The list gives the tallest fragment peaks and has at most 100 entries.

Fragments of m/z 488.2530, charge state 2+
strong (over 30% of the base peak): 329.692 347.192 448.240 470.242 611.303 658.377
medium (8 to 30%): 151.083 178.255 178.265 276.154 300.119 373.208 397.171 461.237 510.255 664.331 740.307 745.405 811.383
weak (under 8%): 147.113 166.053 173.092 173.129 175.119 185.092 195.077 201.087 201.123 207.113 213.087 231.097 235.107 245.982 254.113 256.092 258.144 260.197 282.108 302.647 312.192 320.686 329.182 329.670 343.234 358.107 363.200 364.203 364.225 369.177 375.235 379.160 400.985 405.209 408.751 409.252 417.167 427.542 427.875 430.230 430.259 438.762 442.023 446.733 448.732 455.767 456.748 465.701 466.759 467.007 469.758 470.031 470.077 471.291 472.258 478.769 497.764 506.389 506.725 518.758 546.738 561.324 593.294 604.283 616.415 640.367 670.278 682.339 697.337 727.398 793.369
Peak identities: 147.113 y1 +K | 276.154 y2 +E | 347.192 y3 +A | 448.240 y4 +T | 561.324 y5 +L | 658.377 y6 +P | 329.692 y6++ | 745.405 y7 +S | 373.208 y7++ | 231.097 b2 +ET | 258.144 y2-H2O | 329.182 y3-H2O | 430.230 y4-H2O | 640.367 y6-H2O | 320.686 y6-H2O++ | 727.398 y7-H2O | 364.203 y7-H2O++ | 213.087 b2-H2O | 300.119 b3-H2O | 397.171 b4-H2O | 510.255 b5-H2O | 611.303 b6-H2O | 682.339 b7-H2O | 811.383 b8-H2O | 173.092 int(TA) | 185.092 int(SP) | 201.087 int(AE) | 312.192 int(PLT)
ID: ETSPLTAEK
Chance of being right: 0.99
Not ruled out: none
Theoretical neutral mass: 974.4920 Da
Precursor error: -0.6 ppm
Explained intensity: 53%
Protein: G1/S-specific cyclin-D2 (CCND2, P30279)
Residues: 114-122
Measured neutral mass: 974.491 Da
Stretches of unproven order: E1-T2

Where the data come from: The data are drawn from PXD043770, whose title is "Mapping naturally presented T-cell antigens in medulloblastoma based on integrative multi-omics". The sample was taken from Homo sapiens. Recorded for this sample: material: brain tumor tissue; clinical group: medulloblastoma; extract: HLA class I immunoprecipitation (W6/32). There was no protease digestion in this experiment. Spectra from Orbitrap Fusion Lumos, fragmentation method CID.